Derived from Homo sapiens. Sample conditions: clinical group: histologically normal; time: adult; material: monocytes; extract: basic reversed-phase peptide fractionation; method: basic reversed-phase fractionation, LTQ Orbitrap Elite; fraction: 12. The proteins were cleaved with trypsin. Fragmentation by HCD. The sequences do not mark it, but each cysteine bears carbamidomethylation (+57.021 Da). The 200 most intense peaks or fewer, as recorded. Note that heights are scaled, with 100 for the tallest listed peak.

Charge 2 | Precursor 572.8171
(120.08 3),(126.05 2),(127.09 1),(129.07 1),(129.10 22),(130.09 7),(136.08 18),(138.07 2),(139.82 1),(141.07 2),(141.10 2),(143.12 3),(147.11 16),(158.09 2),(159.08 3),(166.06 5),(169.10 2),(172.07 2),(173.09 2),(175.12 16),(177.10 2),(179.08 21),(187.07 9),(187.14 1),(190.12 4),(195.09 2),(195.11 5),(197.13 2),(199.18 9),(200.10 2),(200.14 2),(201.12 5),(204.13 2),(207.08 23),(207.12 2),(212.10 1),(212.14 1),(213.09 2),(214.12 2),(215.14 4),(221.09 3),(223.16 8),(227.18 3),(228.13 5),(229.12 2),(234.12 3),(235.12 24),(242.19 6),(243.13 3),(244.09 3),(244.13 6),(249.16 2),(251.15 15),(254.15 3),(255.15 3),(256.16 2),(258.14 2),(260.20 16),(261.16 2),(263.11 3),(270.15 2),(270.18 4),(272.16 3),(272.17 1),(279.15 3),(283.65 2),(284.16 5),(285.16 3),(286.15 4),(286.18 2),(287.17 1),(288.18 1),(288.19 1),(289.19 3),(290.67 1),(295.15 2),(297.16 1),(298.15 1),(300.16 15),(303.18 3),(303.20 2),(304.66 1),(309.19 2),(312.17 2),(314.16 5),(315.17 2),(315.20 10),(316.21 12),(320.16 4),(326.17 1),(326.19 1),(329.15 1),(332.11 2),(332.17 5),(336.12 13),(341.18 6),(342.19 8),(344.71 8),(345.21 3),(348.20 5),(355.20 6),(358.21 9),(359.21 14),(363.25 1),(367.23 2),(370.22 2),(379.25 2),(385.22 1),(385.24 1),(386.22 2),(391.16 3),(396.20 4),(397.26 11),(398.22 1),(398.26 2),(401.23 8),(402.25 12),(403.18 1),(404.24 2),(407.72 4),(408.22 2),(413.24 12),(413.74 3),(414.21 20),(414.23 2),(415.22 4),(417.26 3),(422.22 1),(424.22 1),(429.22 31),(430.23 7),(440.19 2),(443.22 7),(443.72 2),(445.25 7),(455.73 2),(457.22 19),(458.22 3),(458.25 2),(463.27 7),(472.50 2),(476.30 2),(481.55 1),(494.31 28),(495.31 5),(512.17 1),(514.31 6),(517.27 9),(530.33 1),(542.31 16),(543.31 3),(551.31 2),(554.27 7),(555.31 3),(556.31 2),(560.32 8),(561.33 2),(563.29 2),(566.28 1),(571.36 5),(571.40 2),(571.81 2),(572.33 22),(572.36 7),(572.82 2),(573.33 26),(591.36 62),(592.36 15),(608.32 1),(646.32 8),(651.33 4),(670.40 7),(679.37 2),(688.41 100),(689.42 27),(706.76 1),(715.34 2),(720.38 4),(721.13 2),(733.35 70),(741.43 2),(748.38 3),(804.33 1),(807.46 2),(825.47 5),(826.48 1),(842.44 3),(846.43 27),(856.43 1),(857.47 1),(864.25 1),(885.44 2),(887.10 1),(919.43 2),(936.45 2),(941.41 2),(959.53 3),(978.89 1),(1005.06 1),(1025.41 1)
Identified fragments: 147.11 y1 +K; 260.20 y2 +L; 397.26 y3 +H; 494.31 y4 +P; 591.36 y5 +P; 688.41 y6 +P; 344.71 y6(2+); 825.47 y7 +H; 413.24 y7(2+); 207.08 b1 +[+43.0058]-Y; 320.16 b2 +L; 457.22 b3 +H; 554.27 b4 +P; 651.33 b5 +P; 326.17 b5(2+); 748.38 b6 +P; 885.44 b7 +H; 443.22 b7(2+); 129.10 y1-H2O; 130.09 y1-NH3; 242.19 y2-H2O; 379.25 y3-H2O; 476.30 y4-H2O; 179.08 a1; 429.22 a3; 720.38 a6; 572.82 precursor(2+); 195.11 PP internal; 207.12 HP-CO internal; 223.16 LH-CO internal; 235.12 HP internal; 251.15 LH internal; 332.17 HPP internal; 348.20 LHP internal; 445.25 LHPP internal; 542.31 PPPHL internal; 136.08 Imm-Y; 345.21 y6(2+) 13C; 398.26 y3 13C; 413.74 y7(2+) 13C; 430.23 a3 13C; 443.72 b7(2+) 13C; 458.22 b3 13C; 495.31 y4 13C; 543.31 PPPHL internal 13C; 592.36 y5 13C; 689.42 y6 13C; 826.48 y7 13C
Ranked matches:
1) [+43.0058]-YLHPPPHLK [99%]
Theoretical neutral mass: 1143.6189 Da | Precursor error: +0.6 ppm | Bond coverage: 8 of 8